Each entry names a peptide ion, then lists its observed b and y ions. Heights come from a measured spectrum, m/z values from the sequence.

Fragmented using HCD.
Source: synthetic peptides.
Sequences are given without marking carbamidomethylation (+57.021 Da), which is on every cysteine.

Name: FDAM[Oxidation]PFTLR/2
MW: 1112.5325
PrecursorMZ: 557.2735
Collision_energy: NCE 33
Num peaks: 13
175.119 10 y1
263.103 28 b2
288.203 3 y2
317.190 5 y5^2+
334.140 29 b3
389.251 5 y3
390.707 1 y6^2+
481.175 3 b4
536.319 4 y4
633.372 100 y5
780.407 7 y6
851.444 8 y7
966.471 6 y8

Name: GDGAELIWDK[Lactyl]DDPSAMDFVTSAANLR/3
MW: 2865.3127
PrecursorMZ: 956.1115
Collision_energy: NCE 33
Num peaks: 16
173.056 10 b2
175.119 93 y1
230.077 13 b3
288.203 39 y2
301.114 19 b4
402.246 20 y3
473.283 24 y4
543.241 31 b6
631.352 42 y6
656.325 23 b7
732.400 100 y7
831.468 42 y8
978.537 34 y9
1093.564 19 y10
1224.604 21 y11
1295.641 33 y12

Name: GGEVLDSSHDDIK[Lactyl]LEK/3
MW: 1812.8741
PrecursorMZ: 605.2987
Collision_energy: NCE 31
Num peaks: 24
115.050 22 b2
147.113 57 y1
244.093 100 b3
276.155 9 y2
295.181 1 y4^2+
343.161 14 b4
389.239 13 y3
409.237 1 y6^2+
456.245 5 b5
499.215 5 b10^2+
535.280 14 y8^2+
578.796 7 y9^2+
589.356 10 y4
622.312 13 y10^2+
679.825 40 y11^2+
702.440 8 y5
713.328 6 b13^2+
736.367 39 y12^2+
785.902 17 y13^2+
817.467 6 y6
932.494 7 y7
1069.552 5 y8
1358.643 4 y11
1471.728 1 y12

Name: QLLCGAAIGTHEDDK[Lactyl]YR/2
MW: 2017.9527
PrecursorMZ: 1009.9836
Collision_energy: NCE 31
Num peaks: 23
175.119 47 y1
242.150 38 b2
338.182 3 y2
355.234 19 b3
515.265 4 b4
538.298 43 y3
568.254 3 y8^2+
572.286 12 b5
643.323 5 b6
653.325 29 y4
688.826 2 y11^2+
752.855 3 y13^2+
768.352 16 y5
884.466 4 b9
897.395 36 y6
1034.454 24 y7
1135.501 13 y8
1192.523 100 y9
1305.607 39 y10
1376.644 25 y11
1447.681 11 y12
1504.703 24 y13
1664.733 8 y14

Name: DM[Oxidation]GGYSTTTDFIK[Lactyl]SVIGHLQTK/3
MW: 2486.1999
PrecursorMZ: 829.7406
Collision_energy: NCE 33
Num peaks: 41
147.113 7 y1
248.160 18 y2
263.070 56 b2
313.685 2 y5^2+
320.091 18 b3
342.195 3 y6^2+
376.219 16 y3
377.113 31 b4
398.737 3 y7^2+
448.272 1 y8^2+
489.303 24 y4
491.788 3 y9^2+
540.176 9 b5
591.846 11 y10^2+
626.362 22 y5
627.208 4 b6
648.388 6 y11^2+
683.383 78 y6
721.922 7 y12^2+
779.435 6 y13^2+
796.468 57 y7
829.959 8 y14^2+
880.483 12 y15^2+
895.536 29 y8
930.351 3 b9
931.007 11 y16^2+
974.523 21 y17^2+
982.568 100 y9
1045.378 6 b10
1056.055 7 y18^2+
1084.565 5 y19^2+
1113.076 15 y20^2+
1182.684 87 y10
1192.446 4 b11
1295.768 32 y11
1305.530 3 b12
1442.837 18 y12
1557.864 16 y13
1658.911 10 y14
1759.959 5 y15
1861.007 2 y16

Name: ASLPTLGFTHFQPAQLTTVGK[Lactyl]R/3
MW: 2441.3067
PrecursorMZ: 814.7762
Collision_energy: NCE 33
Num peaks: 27
159.076 6 b2
175.119 10 y1
272.160 5 b3
369.213 4 b4
375.235 2 y2
432.257 23 y3
531.325 13 y4
571.830 8 y10^2+
632.373 28 y5
733.420 50 y6
734.883 2 b14^2+
777.923 9 y13^2+
828.447 5 y14^2+
846.504 36 y7
901.981 2 y15^2+
930.492 19 y16^2+
974.563 27 y8
987.034 14 y17^2+
1037.558 16 y18^2+
1045.600 11 y9
1086.084 54 y19^2+
1142.653 100 y10
1270.711 27 y11
1300.668 6 b12
1417.780 25 y12
1554.839 9 y13
1655.886 5 y14

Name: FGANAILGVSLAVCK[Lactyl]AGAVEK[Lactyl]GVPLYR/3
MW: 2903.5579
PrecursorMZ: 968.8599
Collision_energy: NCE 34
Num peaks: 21
175.119 12 y1
338.182 5 y2
390.177 3 b4
461.214 9 b5
548.319 100 y4
574.298 9 b6
647.388 7 y5
687.382 6 b7
704.409 38 y6
843.472 8 b9
904.525 23 y7
930.504 3 b10
1033.568 34 y8
1043.588 3 b11
1114.625 6 b12
1132.636 22 y9
1203.673 11 y10
1213.694 4 b13
1260.695 44 y11
1331.732 28 y12
1531.848 5 y13

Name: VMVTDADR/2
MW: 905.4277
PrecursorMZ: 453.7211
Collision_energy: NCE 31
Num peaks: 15
175.119 24 y1
231.116 51 b2
289.132 1 y5^2+
290.146 1 y2
330.185 3 b3
338.667 1 y6^2+
361.183 22 y3
404.187 1 y7^2+
431.232 1 b4
476.210 15 y4
577.258 60 y5
617.296 1 b6
676.326 100 y6
732.323 1 b7
807.367 24 y7

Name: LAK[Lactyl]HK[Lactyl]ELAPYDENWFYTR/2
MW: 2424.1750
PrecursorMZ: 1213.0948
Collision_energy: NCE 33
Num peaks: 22
175.119 10 y1
276.167 3 y2
385.245 22 b3
439.230 8 y3
522.303 21 b4
586.298 5 y4
722.420 29 b5
772.378 5 y5
851.462 40 b6
886.421 11 y6
964.546 24 b7
1015.463 33 y7
1020.976 10 y15^2+
1035.583 21 b8
1121.034 3 y16^2+
1130.490 5 y8
1293.553 4 y9
1390.606 100 y10
1461.643 48 y11
1574.727 30 y12
1703.770 29 y13
1903.886 17 y14